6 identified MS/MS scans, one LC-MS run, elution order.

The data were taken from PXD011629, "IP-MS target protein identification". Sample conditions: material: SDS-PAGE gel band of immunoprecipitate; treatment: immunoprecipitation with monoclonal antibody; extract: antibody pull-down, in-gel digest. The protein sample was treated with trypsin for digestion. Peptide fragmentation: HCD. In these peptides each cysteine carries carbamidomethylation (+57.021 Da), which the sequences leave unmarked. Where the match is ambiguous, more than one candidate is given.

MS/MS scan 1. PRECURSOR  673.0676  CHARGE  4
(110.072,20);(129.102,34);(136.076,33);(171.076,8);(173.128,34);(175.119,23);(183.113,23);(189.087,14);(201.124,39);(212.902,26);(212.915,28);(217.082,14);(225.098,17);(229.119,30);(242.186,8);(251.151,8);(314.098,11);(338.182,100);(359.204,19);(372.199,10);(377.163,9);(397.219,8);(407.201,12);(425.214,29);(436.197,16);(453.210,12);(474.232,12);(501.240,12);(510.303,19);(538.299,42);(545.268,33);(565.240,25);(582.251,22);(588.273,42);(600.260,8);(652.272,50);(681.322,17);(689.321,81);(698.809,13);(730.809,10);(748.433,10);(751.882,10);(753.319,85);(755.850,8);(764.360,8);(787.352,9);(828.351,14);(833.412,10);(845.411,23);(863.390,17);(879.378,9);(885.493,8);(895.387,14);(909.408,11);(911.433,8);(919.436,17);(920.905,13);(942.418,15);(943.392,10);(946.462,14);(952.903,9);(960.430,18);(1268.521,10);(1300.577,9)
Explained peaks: y1 at 175.12 | y3 at 436.20 | y4 at 565.24 | y5 at 652.27 | y6 at 753.32 | y6++ at 377.16 | y8 at 909.41 | b2 at 201.12 | b4 at 425.21 | b5 at 538.30 | b7 at 748.43 | b8 at 885.49 | b14++ at 751.88 | b15++ at 833.41 | b17++ at 919.44 | y3-CH4SO at 372.20 | y4-CH4SO at 501.24 | y5-CH4SO at 588.27 | y6-CH4SO at 689.32 | y8-CH4SO at 845.41 | b2-H2O at 183.11 | b4-H2O at 407.20 | a2 at 173.13 | a4 at 397.22 | a5 at 510.30 | int(LSH) at 338.18 | imm. H at 110.07 | imm. Y at 136.08
Possible identities:
1. SLSHLPLHSSKEDAYDGVTSENM[+15.9949]R (confidence 0.99)
Bonds covered: 14 of 23 | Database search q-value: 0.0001

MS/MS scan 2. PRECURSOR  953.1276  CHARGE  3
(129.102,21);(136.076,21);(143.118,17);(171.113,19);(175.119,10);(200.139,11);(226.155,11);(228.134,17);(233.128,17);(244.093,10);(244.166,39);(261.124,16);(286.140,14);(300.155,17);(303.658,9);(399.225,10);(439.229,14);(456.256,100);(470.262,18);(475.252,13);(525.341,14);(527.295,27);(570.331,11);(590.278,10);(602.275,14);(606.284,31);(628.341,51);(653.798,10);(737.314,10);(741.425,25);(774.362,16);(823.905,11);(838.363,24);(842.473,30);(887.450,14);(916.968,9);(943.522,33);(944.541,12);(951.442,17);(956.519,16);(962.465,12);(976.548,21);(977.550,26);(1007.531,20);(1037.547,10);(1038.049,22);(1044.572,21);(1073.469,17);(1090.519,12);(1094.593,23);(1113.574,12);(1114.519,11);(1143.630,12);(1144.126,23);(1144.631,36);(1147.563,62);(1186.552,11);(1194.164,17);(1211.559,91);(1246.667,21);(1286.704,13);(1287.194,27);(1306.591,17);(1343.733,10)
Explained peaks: y2 at 244.17 | y5 at 475.25 | y6 at 590.28 | y7 at 737.31 | y8 at 838.36 | y9 at 951.44 | y10 at 1114.52 | y11 at 1211.56 | y11++ at 606.28 | b2 at 200.14 | b9 at 962.47 | b10 at 1090.52 | b12 at 1306.59 | b12++ at 653.80 | b15++ at 823.91 | y1-H2O at 129.10 | y2-H2O at 226.16 | y8-CH4SO at 774.36 | y9-CH4SO at 887.45 | y11-CH4SO at 1147.56 | imm. Y at 136.08
Possible identities:
1. AKCELSSSVQTDINLPYLTM[+15.9949]DSSGPK (confidence 0.90)
Bonds covered: 12 of 25 | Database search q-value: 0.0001
Likely interfering peptide: AVLGEVVLYSGARPLSHQPGPEAPALPK/3 at m/z 951.86, with b2 at 171.11 | b5 at 470.26 | y5 at 525.34 | b9 at 944.54 | y10 at 976.55

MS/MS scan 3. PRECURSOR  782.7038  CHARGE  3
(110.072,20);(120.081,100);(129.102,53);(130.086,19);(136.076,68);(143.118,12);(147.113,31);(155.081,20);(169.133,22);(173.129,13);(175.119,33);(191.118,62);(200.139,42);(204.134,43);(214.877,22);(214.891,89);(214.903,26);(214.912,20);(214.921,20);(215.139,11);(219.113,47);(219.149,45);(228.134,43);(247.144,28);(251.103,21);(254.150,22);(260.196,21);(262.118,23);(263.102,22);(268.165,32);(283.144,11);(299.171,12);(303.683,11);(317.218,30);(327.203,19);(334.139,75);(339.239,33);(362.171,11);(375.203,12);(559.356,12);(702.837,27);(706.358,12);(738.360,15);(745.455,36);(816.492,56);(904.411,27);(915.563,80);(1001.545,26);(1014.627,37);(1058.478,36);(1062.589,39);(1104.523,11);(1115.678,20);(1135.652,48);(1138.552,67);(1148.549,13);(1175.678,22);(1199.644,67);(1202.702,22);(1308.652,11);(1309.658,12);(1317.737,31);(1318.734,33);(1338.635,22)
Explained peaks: y1 at 147.11 | y2 at 204.13 | y3 at 317.22 | y5++ at 268.17 | y11 at 1148.55 | y14++ at 702.84 | y15++ at 738.36 | b2 at 219.11 | b3 at 334.14 | y1-H2O at 129.10 | y1-NH3 at 130.09 | y15-CH4SO++ at 706.36 | a2 at 191.12 | int(NLA) at 299.17 | int(FNL) at 375.20 | imm. H at 110.07 | imm. F at 120.08 | imm. Y at 136.08
Possible identities:
1. AFDYFNLAANAGNSHAM[+15.9949]AFLGK (confidence 0.90)
Bonds covered: 9 of 21 | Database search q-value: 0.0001

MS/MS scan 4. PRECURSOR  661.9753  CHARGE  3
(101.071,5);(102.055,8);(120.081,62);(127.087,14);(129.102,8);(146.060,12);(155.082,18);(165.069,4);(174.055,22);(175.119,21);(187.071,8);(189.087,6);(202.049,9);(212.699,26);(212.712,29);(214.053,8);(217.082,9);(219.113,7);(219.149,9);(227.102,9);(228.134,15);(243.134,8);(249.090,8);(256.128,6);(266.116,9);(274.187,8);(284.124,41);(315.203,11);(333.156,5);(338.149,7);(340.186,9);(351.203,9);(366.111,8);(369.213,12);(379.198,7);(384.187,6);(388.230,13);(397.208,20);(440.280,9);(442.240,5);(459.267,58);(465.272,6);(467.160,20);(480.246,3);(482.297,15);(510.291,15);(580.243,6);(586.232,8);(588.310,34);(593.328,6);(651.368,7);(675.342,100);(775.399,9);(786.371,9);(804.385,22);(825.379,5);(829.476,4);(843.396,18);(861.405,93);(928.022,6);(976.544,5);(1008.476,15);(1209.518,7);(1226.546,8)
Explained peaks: y1 at 175.12 | y2 at 274.19 | y3 at 388.23 | y10 at 1226.55 | b2 at 155.08 | b3 at 284.12 | b4 at 397.21 | b5 at 510.29 | y10-NH3 at 1209.52 | b3-H2O at 266.12 | b4-H2O at 379.20 | b6-H2O at 593.33 | a2 at 127.09 | a3 at 256.13 | a4 at 369.21 | a5 at 482.30 | imm. E at 102.06
Possible identities:
1. GPELLTM[+15.9949]WYGESESNVR (confidence 0.99)
Bonds covered: 8 of 16 | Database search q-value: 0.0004

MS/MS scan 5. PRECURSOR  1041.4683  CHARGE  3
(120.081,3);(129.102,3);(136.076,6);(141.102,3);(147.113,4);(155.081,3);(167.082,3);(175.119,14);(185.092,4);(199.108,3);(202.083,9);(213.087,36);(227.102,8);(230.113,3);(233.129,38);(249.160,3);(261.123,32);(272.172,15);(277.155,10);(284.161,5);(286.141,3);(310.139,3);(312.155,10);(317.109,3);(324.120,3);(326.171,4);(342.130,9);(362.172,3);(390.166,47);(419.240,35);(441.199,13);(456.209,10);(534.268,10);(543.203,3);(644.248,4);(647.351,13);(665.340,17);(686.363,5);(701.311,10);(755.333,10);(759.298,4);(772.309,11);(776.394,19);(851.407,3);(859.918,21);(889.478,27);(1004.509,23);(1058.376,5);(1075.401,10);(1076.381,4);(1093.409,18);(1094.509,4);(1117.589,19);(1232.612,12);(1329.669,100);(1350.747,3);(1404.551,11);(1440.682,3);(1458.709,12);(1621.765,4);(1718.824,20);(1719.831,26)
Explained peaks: y1 at 175.12 | y2 at 272.17 | y3 at 419.24 | y4 at 534.27 | y5 at 647.35 | y6 at 776.39 | y7 at 889.48 | y8 at 1004.51 | y9 at 1117.59 | y10 at 1232.61 | y11 at 1329.67 | y11++ at 665.34 | y12 at 1458.71 | y13 at 1621.77 | y14 at 1718.82 | y14++ at 859.92 | b2 at 202.08 | b3 at 317.11 | b5 at 543.20 | b6 at 644.25 | b7 at 772.31 | b10 at 1093.41 | b13 at 1404.55 | y14-NH3++ at 851.41 | b10-H2O at 1075.40 | b10-NH3 at 1076.38 | int(DP-CO) at 185.09 | int(PE-CO) at 199.11 | int(DP) at 213.09 | int(PE) at 227.10 | int(TQ) at 230.11 | int(PY-CO) at 233.13 | int(PY) at 261.12 | int(PDV) at 312.16 | int(DPE-H2O) at 324.12 | int(PDL) at 326.17 | int(DPE) at 342.13 | int(PYE) at 390.17 | int(PDLD) at 441.20 | int(PETQ) at 456.21 | int(PDVPYE) at 701.31 | imm. F at 120.08 | imm. Y at 136.08 | y14 iso1 at 1719.83
Possible identities:
1. NSDPETQSSM[+15.9949]PDVPYEPDLDIEIDFPR (confidence 0.99)
Bonds covered: 20 of 26 | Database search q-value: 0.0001

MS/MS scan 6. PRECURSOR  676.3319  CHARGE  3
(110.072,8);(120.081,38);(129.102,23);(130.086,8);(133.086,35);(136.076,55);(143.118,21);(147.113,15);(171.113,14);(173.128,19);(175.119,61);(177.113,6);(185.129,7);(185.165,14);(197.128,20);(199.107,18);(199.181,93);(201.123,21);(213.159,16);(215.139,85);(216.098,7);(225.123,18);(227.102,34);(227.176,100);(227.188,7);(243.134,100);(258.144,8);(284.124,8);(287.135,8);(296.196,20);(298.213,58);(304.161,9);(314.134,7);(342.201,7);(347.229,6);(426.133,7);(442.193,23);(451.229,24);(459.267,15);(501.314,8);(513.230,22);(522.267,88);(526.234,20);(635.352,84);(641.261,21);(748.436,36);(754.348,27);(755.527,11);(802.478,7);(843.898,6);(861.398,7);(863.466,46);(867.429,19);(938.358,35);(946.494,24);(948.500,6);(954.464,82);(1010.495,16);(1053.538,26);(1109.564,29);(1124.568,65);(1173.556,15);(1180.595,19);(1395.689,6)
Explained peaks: y1 at 175.12 | y2 at 304.16 | y3 at 451.23 | y4 at 522.27 | y5 at 635.35 | y6 at 748.44 | y7 at 863.47 | y8 at 1010.50 | y9 at 1173.56 | b2 at 243.13 | b3 at 342.20 | y2-NH3 at 287.14 | y8-CH4SO at 946.49 | y9-CH4SO at 1109.56 | y10-CH4SO at 1180.60 | y12-CH4SO at 1395.69 | b2-H2O at 225.12 | a2 at 215.14 | int(LLA) at 298.21 | int(PES) at 314.13 | int(YM[+15.9949]D) at 426.13 | int(PESQ) at 442.19 | int(PESQA) at 513.23 | imm. F at 120.08 | imm. Y at 136.08
Possible identities:
1. ELVPESQAYM[+15.9949]DLLAFER (confidence 0.99)
Bonds covered: 11 of 16 | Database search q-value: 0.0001